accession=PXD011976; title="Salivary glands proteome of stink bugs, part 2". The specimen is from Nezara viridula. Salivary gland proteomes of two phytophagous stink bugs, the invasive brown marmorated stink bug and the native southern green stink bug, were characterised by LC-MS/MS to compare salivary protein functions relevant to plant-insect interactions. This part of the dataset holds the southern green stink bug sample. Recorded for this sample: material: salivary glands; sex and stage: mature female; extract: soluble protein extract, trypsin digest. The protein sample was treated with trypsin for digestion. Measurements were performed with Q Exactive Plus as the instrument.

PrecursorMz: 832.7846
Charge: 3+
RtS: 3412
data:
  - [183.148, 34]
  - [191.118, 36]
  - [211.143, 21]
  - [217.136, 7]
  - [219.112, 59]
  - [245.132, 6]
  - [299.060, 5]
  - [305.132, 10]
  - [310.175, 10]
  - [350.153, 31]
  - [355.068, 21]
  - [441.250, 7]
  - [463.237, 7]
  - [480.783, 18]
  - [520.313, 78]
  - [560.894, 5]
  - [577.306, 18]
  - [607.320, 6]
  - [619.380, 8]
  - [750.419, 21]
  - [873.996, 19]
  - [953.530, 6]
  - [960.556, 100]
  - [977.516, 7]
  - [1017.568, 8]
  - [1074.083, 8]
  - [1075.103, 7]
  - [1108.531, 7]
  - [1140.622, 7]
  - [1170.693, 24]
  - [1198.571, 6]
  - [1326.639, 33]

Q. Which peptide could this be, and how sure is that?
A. AFMLESAPHLTQPLPIMVPIYK (confidence 0.99)

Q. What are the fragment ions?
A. 183.148 is internal PL-CO, 191.118 is a2, 211.143 is internal PL, 217.136 is internal ML-CO, 219.112 is b2, 245.132 is internal ML, 310.175 is y2, 350.153 is b3, 441.250 is internal PIMV, 463.237 is b4, 480.783 is y8^2+, 520.313 is y4, 577.306 is internal PHLTQ, 619.380 is y5, 750.419 is y6, 873.996 is y15^2+, 960.556 is y8, 1017.568 is y18^2+, 1170.693 is y10, 1326.639 is b12

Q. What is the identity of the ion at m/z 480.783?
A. The ion y8^2+ gives the peak at m/z 480.783; it corresponds to the last 8 residues (PIMVPIYK), charge 2+.

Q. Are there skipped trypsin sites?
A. No missed cleavages.

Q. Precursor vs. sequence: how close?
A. Since the calculated m/z is 832.7846, the error works out to 0.0 ppm.